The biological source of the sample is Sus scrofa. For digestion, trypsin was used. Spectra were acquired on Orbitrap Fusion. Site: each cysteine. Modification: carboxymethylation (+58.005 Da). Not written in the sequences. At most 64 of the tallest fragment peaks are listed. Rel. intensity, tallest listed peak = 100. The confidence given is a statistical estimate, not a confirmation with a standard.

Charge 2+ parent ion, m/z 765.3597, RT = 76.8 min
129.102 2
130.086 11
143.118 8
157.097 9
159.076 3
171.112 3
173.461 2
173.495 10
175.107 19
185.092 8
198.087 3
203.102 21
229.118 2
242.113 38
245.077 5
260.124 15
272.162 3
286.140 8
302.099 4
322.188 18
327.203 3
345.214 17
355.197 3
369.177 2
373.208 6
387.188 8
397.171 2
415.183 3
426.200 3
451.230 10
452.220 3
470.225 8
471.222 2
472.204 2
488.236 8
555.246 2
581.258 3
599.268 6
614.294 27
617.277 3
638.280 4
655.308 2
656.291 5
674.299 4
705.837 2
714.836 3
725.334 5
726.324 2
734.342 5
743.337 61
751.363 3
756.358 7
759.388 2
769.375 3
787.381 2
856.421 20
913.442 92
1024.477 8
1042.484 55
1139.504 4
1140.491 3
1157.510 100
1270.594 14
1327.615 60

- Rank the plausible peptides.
  TTGLDEGIEYEFR, firm, 99%

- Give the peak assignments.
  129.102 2 unassigned
130.086 11 unassigned
143.118 8 int(GL-CO)
157.097 9 unassigned
159.076 3 int(TG)
171.112 3 int(GL)
173.461 2 unassigned
173.495 10 unassigned
175.107 19 a2
185.092 8 b2-H2O
198.087 3 unassigned
203.102 21 b2
229.118 2 int(LD)
242.113 38 b3-H2O
245.077 5 int(DE)
260.124 15 b3
272.162 3 int(TGL)
286.140 8 int(GLD)
302.099 4 int(DEG)
322.188 18 y2
327.203 3 unassigned
345.214 17 a4
355.197 3 b4-H2O
369.177 2 unassigned
373.208 6 b4
387.188 8 int(TGLD)
397.171 2 unassigned
415.183 3 int(GLDE)
426.200 3 unassigned
451.230 10 y3
452.220 3 unassigned
470.225 8 b5-H2O
471.222 2 unassigned
472.204 2 unassigned
488.236 8 b5
555.246 2 unassigned
581.258 3 unassigned
599.268 6 b6-H2O
614.294 27 y4
617.277 3 b6
638.280 4 unassigned
655.308 2 y11-H2O 2+
656.291 5 b7-H2O
674.299 4 b7
705.837 2 y12-H2O 2+
714.836 3 y12 2+
725.334 5 unassigned
726.324 2 unassigned
734.342 5 unassigned
743.337 61 y5
751.363 3 unassigned
756.358 7 prec-H2O 2+
759.388 2 a8
769.375 3 b8-H2O
787.381 2 b8
856.421 20 y6
913.442 92 y7
1024.477 8 y8-H2O
1042.484 55 y8
1139.504 4 y9-H2O
1140.491 3 y9-NH3
1157.510 100 y9
1270.594 14 y10
1327.615 60 y11